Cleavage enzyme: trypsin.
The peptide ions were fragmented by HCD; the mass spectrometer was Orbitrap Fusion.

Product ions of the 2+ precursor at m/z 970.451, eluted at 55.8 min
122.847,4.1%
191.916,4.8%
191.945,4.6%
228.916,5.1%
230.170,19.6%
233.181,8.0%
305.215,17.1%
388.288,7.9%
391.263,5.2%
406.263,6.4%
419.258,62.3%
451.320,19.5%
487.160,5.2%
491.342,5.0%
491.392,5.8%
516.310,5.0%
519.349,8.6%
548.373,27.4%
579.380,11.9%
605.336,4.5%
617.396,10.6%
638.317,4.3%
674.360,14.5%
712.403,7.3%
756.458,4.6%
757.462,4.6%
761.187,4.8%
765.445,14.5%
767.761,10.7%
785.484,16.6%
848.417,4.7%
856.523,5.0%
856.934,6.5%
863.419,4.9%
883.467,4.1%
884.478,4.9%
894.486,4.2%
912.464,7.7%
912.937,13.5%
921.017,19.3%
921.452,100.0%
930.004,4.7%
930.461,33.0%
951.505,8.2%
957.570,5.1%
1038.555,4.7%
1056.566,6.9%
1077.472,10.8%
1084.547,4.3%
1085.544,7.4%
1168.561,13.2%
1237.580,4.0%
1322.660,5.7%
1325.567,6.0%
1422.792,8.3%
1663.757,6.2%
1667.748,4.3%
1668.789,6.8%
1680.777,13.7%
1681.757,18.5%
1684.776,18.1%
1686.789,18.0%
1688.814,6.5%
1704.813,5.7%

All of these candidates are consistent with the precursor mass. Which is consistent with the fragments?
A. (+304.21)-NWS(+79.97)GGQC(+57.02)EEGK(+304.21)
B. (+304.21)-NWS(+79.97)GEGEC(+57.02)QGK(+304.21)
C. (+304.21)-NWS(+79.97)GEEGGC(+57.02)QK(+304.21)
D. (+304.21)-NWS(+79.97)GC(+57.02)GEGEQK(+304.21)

D, which is (+304.21)-NWS(+79.97)GC(+57.02)GEGEQK(+304.21). Matching b and y ions: 4 for A, 4 for B, 5 for C and 8 for D.

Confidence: 99%
Peak identities:
305.215,whole tag
391.263,a1
419.258,b1
451.320,y1
579.380,y2
605.336,b2
674.360,b3-H3PO4
765.445,y4
894.486,y5
921.452,precursor-H3PO4++
951.505,y6
1077.472,b7-H3PO4
1168.561,y8
1237.580,y9-H3PO4